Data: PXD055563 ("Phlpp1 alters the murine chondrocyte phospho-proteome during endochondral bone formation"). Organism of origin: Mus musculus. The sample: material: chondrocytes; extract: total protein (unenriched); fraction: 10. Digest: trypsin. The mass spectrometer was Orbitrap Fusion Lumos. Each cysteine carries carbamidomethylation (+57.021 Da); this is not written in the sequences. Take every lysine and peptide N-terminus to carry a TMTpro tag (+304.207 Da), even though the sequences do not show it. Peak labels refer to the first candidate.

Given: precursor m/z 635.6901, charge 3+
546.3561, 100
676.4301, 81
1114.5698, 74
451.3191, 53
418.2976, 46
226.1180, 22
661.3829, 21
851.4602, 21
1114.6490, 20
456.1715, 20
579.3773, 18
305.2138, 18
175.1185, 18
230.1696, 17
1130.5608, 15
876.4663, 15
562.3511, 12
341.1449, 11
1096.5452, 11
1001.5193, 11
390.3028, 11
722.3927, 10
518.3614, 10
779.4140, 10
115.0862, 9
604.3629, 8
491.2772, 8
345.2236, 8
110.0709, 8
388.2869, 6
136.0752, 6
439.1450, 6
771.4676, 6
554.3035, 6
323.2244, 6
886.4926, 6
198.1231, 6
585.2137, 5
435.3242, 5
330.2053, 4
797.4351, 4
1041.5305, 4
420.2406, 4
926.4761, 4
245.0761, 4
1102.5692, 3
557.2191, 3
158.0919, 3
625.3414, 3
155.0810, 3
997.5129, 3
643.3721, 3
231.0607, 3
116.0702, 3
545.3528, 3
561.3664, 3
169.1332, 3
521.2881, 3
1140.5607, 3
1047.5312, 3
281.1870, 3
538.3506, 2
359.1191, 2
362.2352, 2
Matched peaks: 451.32 y1; 579.38 y2; 676.43 y3; 418.30 b1; 546.36 b2; 771.47 b4; 886.49 b5; 1001.52 b6; 1130.56 b7; 561.37 y2-H2O; 562.35 y2-NH3; 330.21 y3-NH3++; 390.30 a1; 518.36 a2; 1102.57 a7; 198.12 int(QP-CO); 226.12 int(QP); 231.06 int(DD); 245.08 int(DE); 341.14 int(PQD); 359.12 int(QDD); 456.17 int(PQDD); 585.21 int(PQDDE); 305.21 tag ion
Possible identities: {"LQPQDDEVPQK": "secure, 99%"}
Elemental formula: C71[13C]14H139N17[15N]4O27; Intensity explained: 57%; Bonds covered: 9 of 10; Protein: mRNA cap guanine-N(7) methyltransferase (Rnmt, Q9D0L8); Measured neutral mass: 1904.048 Da; Residues the ladder does not order: P3-Q4
Likely co-fragmented peptide: GELGPVGNPGPAGPAGPR, charge 3, m/z 635.35; its peaks: 175.12 y1; 491.28 b2; 554.30 y6; 604.36 b3; 625.34 y7; 661.38 b4; 722.39 y8; 779.41 y9; 876.47 y10; 1047.53 y12